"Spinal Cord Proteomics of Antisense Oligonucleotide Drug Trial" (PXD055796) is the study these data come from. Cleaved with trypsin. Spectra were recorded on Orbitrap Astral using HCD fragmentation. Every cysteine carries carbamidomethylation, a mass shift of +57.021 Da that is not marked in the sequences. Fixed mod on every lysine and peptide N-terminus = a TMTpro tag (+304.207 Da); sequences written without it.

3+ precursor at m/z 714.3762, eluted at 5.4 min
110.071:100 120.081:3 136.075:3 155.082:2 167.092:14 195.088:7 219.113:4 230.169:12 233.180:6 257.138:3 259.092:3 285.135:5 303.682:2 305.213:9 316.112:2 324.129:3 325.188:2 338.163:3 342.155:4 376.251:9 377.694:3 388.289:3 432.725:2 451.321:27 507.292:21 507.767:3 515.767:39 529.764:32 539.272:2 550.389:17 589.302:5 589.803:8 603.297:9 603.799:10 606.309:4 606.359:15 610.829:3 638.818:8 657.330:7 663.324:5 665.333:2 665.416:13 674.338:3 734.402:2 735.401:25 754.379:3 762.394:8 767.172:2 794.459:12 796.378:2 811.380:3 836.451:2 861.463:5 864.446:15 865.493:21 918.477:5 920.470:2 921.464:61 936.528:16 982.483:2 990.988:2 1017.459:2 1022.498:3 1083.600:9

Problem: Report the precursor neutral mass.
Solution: 2140.107 Da; that is (m/z − 1.00728) times 3.

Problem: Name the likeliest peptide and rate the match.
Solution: AMVEEGHFAAEDVK (confidence 99%)

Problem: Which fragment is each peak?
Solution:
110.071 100 Imm-H
120.081 3 Imm-F
136.075 3 unknown
155.082 2 unknown
167.092 14 internal GH-CO
195.088 7 internal GH
219.113 4 internal FA
230.169 12 unknown
233.180 6 unknown
257.138 3 internal HF-CO
259.092 3 internal EE
285.135 5 internal HF
303.682 2 unknown
305.213 9 whole tag
316.112 2 internal EEG
324.129 3 internal EGH
325.188 2 unknown
338.163 3 unknown
342.155 4 internal GHF
376.251 9 b1
377.694 3 unknown
388.289 3 unknown
432.725 2 unknown
451.321 27 y1
507.292 21 b2
507.767 3 unknown
515.767 39 unknown
529.764 32 b7^2+
539.272 2 unknown
550.389 17 y2
589.302 5 unknown
589.803 8 unknown
603.297 9 b8^2+
603.799 10 b8^2+ isotope
606.309 4 unknown
606.359 15 b3
610.829 3 y8^2+
638.818 8 b9^2+
657.330 7 unknown
663.324 5 unknown
665.333 2 b10-H2O^2+
665.416 13 y3
674.338 3 b10^2+
734.402 2 unknown
735.401 25 b4
754.379 3 unknown
762.394 8 unknown
767.172 2 unknown
794.459 12 y4
796.378 2 b12^2+
811.380 3 unknown
836.451 2 a5
861.463 5 unknown
864.446 15 b5
865.493 21 y5
918.477 5 unknown
920.470 2 unknown
921.464 61 b6
936.528 16 y6
982.483 2 unknown
990.988 2 unknown
1017.459 2 unknown
1022.498 3 unknown
1083.600 9 y7